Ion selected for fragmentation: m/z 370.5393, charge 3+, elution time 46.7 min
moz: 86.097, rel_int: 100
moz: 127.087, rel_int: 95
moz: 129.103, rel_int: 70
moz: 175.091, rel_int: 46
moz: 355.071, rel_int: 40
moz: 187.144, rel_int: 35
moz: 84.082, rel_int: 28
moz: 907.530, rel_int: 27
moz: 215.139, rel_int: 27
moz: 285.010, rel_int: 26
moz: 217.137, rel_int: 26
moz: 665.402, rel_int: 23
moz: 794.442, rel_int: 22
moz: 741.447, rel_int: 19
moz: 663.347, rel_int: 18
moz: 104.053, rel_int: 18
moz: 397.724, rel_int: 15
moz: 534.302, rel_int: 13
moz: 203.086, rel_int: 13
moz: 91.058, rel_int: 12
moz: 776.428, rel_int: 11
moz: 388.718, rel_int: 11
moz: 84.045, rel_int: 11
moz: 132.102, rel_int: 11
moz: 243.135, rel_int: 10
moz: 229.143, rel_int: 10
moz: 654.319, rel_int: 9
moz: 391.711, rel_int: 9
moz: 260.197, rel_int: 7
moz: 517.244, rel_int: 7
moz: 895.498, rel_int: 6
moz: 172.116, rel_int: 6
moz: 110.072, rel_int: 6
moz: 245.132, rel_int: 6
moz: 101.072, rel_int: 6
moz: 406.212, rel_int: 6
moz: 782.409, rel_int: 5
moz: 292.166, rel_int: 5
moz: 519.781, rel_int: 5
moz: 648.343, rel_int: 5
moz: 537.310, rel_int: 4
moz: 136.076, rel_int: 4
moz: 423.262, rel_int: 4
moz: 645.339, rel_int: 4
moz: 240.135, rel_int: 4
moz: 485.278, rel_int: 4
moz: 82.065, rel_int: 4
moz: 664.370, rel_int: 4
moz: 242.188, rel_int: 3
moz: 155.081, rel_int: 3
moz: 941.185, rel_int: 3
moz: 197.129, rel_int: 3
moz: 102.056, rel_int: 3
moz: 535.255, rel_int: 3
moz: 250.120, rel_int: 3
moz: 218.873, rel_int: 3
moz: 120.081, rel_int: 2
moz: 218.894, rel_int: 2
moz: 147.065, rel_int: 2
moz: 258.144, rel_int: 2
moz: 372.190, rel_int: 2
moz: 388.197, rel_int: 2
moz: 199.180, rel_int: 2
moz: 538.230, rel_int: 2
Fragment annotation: 132.102: y1 +L, 260.197: y2 +K, 423.262: y3 +Y, 537.310: y4 +N, 665.402: y5 +K, 794.442: y6 +E, 397.724: y6^2, 907.530: y7 +L, 519.781: y8^2 +M, 203.086: b2 +AM, 242.188: y2-H2O, 776.428: y6-H2O, 388.718: y6-H2O^2, 175.091: a2, 372.190: int EKN, 406.212: int KNY, 534.302: int KNYK, 535.255: int EKNY, 84.045: imm. E-H2O, 84.082: imm. K-NH3, 86.097: imm. L/I, 102.056: imm. E, 104.053: imm. M, 136.076: imm. Y
Assignment: AMLEKNYKL [99%]
PTMs: none
Matched intensity: 43%
Cleavages seen: 8 of 8
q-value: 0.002
Protein: Intraflagellar transport protein 172 homolog (IFT172, Q9UG01)
Organism: Homo sapiens
Neutral mass: 1108.596 Da
Residues the ladder does not order: none

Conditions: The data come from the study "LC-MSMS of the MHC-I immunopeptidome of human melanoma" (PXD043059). The sample derives from Homo sapiens. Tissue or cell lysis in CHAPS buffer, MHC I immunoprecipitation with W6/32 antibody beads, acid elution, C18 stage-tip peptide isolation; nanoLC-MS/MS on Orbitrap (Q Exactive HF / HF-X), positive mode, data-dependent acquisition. The sample: extract: MHC class I immunoprecipitated peptides. No protease step here; the peptides were measured undigested.